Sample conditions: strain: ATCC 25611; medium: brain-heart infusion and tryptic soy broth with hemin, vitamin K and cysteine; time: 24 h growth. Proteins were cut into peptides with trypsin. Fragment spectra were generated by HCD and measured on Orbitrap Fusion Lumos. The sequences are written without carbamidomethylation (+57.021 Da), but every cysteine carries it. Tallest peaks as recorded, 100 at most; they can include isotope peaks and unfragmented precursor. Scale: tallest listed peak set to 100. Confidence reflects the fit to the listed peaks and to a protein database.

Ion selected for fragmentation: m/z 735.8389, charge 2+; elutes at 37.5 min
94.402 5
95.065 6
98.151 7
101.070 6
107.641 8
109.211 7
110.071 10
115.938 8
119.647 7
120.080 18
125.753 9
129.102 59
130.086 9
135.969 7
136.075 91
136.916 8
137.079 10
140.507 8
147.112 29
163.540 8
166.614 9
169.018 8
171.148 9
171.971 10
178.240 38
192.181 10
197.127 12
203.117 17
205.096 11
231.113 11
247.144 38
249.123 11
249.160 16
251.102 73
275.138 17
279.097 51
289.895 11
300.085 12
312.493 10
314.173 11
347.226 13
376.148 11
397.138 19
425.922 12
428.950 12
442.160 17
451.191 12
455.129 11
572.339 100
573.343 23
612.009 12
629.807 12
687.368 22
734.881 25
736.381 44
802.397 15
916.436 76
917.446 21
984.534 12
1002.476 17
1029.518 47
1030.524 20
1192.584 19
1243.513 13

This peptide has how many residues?
A total of 12 residues.

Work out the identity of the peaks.
m/z 101.070: immonium Q
m/z 129.102: y1-H2O
m/z 130.086: y1-NH3
m/z 136.075: immonium Y
m/z 137.079: immonium Y iso1
m/z 147.112: y1
m/z 251.102: a2
m/z 279.097: b2
m/z 347.226: y3
m/z 442.160: b3
m/z 572.339: y5
m/z 573.343: y5 iso1
m/z 687.368: y6
m/z 802.397: y7
m/z 916.436: y8
m/z 917.446: y8 iso1
m/z 1029.518: y9
m/z 1030.524: y9 iso1
m/z 1192.584: y10

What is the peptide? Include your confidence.
DYYLNDDPQTVK
Estimated probability: 99%
Could also be: nothing close

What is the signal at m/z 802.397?
m/z 802.397 is labelled y7, which refers to the last 7 residues (DDPQTVK), charge 1+.

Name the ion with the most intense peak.
m/z 572.339 is y5: the last 5 residues (PQTVK), charge 1+.

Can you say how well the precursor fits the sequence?
m/z calculated: 735.8410. Resulting error: -2.8 ppm.

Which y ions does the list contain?
y1, y3, y5, y6, y7, y8, y9 and y10.